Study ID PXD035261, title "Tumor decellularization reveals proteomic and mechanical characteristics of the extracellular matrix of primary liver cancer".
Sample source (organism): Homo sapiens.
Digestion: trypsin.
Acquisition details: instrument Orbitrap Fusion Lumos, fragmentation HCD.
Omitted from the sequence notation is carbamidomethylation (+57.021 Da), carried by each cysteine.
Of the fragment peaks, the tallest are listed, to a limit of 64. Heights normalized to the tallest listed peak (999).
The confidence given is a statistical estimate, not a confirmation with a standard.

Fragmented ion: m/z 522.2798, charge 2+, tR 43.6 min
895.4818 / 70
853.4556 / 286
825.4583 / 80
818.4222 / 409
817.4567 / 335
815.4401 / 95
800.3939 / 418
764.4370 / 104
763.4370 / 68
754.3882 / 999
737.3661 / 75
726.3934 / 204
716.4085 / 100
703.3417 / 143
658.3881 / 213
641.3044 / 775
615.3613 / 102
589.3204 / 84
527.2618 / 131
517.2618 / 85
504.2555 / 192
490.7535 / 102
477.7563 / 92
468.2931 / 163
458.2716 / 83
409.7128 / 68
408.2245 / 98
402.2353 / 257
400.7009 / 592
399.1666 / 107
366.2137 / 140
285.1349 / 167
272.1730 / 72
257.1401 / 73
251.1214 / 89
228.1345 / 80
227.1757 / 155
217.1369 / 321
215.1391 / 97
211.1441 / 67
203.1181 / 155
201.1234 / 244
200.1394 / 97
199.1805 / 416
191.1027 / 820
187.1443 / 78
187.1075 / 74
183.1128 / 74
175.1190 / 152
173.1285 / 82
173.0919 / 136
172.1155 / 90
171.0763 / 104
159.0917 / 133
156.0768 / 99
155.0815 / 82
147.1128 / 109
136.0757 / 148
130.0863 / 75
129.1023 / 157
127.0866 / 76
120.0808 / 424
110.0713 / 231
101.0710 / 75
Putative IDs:
- HFLENLVTA [0.99]
Monoisotopic mass: 1042.5447 Da | Share of listed intensity explained: 38% | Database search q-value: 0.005 | From protein: Collagen alpha-1(XIV) chain (COL14A1, Q05707) | Protein's organism: Homo sapiens | Cleavage: one end was not made by the enzyme | Order not fixed by the main ion series: H1-F2, L3-E4
Labelled peaks:
895.4818 / 70 (none)
853.4556 / 286 (b7)
825.4583 / 80 (a7)
818.4222 / 409 (none)
817.4567 / 335 (none)
815.4401 / 95 (none)
800.3939 / 418 (none)
764.4370 / 104 (none)
763.4370 / 68 (none)
754.3882 / 999 (b6)
737.3661 / 75 (b6-NH3)
726.3934 / 204 (a6)
716.4085 / 100 (none)
703.3417 / 143 (none)
658.3881 / 213 (none)
641.3044 / 775 (b5)
615.3613 / 102 (none)
589.3204 / 84 (none)
527.2618 / 131 (b4)
517.2618 / 85 (none)
504.2555 / 192 (none)
490.7535 / 102 (none)
477.7563 / 92 (b8^2)
468.2931 / 163 (none)
458.2716 / 83 (none)
409.7128 / 68 (none)
408.2245 / 98 (none)
402.2353 / 257 (none)
400.7009 / 592 (none)
399.1666 / 107 (none)
366.2137 / 140 (none)
285.1349 / 167 (b2)
272.1730 / 72 (none)
257.1401 / 73 (a2)
251.1214 / 89 (none)
228.1345 / 80 (none)
227.1757 / 155 (none)
217.1369 / 321 (none)
215.1391 / 97 (none)
211.1441 / 67 (none)
203.1181 / 155 (none)
201.1234 / 244 (none)
200.1394 / 97 (none)
199.1805 / 416 (none)
191.1027 / 820 (y2)
187.1443 / 78 (none)
187.1075 / 74 (none)
183.1128 / 74 (none)
175.1190 / 152 (none)
173.1285 / 82 (none)
173.0919 / 136 (y2-H2O)
172.1155 / 90 (none)
171.0763 / 104 (none)
159.0917 / 133 (none)
156.0768 / 99 (none)
155.0815 / 82 (none)
147.1128 / 109 (none)
136.0757 / 148 (none)
130.0863 / 75 (none)
129.1023 / 157 (none)
127.0866 / 76 (none)
120.0808 / 424 (immonium F)
110.0713 / 231 (immonium H)
101.0710 / 75 (none)